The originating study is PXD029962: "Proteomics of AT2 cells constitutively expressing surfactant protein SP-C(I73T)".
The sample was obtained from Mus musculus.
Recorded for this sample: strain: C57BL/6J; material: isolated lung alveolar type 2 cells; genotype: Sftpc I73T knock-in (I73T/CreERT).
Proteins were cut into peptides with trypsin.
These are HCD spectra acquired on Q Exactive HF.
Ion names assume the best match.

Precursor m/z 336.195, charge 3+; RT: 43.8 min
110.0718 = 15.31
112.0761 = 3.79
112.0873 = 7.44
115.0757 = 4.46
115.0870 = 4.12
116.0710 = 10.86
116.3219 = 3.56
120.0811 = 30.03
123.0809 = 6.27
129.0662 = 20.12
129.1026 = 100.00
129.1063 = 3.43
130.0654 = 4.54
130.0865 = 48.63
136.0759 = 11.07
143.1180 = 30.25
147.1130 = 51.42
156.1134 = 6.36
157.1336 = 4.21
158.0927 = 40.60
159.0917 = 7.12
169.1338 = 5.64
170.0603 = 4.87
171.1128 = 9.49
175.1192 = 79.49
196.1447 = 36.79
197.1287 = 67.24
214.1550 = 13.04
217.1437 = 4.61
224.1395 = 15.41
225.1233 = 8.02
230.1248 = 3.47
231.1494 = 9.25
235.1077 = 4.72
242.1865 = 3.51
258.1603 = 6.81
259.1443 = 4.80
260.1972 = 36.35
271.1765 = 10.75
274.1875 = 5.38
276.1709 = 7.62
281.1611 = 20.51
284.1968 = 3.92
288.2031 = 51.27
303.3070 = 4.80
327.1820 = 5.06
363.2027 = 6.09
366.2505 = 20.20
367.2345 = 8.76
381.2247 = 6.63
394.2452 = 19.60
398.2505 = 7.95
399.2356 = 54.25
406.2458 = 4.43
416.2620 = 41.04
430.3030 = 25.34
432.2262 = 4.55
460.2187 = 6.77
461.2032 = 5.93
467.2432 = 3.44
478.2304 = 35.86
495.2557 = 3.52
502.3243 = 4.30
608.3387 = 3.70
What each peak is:
- 112.0873: Imm-R-17
- 120.0811: Imm-F
- 158.0927: y1-17
- 175.1192: y1
- 258.1603: b2-18
- 259.1443: b2-17
- 271.1765: y2-17
- 276.1709: b2
- 288.2031: y2
- 363.2027: b3
- 398.2505: y3-18
- 399.2356: y3-17
- 416.2620: y3
- 460.2187: b4-18
- 461.2032: b4-17
- 478.2304: b4
Candidate peptides: {"KFSDIQIR": "99%"}
Modifications: none
Chemical formula: C45H75N13O13
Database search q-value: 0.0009
Protein: C-1-tetrahydrofolate synthase, cytoplasmic (Mthfd1, Q922D8)
Precursor neutral mass: 1005.563 Da
Residues the ladder does not order: K1-F2